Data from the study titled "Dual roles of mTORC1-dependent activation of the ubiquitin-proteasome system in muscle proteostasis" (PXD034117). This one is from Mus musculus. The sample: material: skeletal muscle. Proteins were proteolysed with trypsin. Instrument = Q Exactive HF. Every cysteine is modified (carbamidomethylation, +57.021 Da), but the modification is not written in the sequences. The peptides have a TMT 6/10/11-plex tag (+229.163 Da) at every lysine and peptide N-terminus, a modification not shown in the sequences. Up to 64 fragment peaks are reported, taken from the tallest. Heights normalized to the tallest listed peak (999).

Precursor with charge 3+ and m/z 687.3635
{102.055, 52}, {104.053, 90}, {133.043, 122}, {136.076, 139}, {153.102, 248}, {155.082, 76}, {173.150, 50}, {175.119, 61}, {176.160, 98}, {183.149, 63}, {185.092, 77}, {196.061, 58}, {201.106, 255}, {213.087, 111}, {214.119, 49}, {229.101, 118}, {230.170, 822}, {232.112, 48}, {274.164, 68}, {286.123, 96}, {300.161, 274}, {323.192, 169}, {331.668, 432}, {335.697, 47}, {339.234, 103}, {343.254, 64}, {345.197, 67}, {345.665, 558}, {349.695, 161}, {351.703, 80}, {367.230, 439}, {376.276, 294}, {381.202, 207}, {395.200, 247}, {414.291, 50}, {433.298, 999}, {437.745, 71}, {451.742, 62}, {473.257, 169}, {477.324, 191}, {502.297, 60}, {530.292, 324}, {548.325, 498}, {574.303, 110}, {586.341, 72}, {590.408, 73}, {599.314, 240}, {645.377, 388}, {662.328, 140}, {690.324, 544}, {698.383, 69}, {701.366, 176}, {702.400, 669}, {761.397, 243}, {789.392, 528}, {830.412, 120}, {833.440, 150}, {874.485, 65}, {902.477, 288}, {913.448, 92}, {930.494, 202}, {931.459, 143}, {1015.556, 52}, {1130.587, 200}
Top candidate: HYCVILDPMGPDGK (99%)
PTMs: only the fixed ones; Calculated monoisotopic mass: 2059.0636 Da; Explained intensity: 72%; Backbone bonds with an ion: 13 of 13; Observed mass: 2059.069 Da; Order taken from the database: none
Peak labels: y2 (433.298), cleaved tag (230.170), y5 (702.400), b3++ (345.665), b3 (690.324), b4 (789.392), y3 (548.325), b1 (367.230), y4 (645.377), b2 (530.292), y1 (376.276), b5 (902.477), internal-PM-CO (201.106), b4++ (395.200), a4 (761.397), y7 (930.494), b7 (1130.587), y4++ (323.192), y6 (833.440), a3 (662.328), immonium Y (136.076), immonium C(cam) (133.043), internal-PM (229.101), internal-DP (213.087), a1 (339.234), internal-PMG (286.123), immonium M (104.053), y5++ (351.703), internal-DP-CO (185.092), internal-GP (155.082), a5 (874.485), b5++ (451.742), a2 (502.297), b6 (1015.556)
Likely interfering peptide: DQLDETVNVEPLTK (3+), giving b2 (473.257), y2 (477.324), b3 (586.341), y3 (590.408), b4 (701.366), b5 (830.412), b6 (931.459)